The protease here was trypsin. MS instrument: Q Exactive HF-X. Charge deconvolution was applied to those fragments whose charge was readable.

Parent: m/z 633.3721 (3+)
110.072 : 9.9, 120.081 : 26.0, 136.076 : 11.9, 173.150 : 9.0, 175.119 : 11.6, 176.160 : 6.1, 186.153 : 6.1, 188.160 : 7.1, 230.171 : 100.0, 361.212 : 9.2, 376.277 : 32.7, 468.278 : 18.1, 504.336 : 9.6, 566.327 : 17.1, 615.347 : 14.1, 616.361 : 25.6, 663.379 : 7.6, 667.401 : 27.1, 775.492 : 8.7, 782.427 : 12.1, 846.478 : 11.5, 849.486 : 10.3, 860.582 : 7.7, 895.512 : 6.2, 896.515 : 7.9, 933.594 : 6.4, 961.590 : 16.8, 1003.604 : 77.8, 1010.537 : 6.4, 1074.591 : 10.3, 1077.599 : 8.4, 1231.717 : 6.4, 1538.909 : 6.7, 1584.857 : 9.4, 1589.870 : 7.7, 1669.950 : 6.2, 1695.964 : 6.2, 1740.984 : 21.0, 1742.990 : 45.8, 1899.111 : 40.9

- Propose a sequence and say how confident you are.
  1) [TMT6plex]-MGK[TMT6plex]IDIDYQK[TMT6plex] (prob. 0.99)

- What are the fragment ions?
  376.277 (y1), 504.336 (y2), 667.401 (y3), 782.427 (y4), 895.512 (y5), 1010.537 (y6), 361.212 (b1), 775.492 (b3), 1003.604 (b5), 1231.717 (b7), 616.361 (b7²⁺), 136.076 (imm. Y), 230.171 (cleaved tag)

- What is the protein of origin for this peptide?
  Splicing factor 3B subunit 2 (SF3B2, Q13435), residues 561 to 570.

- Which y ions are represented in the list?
  y1, y2, y3, y4, y5 and y6.

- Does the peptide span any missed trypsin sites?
  1 found, after K3.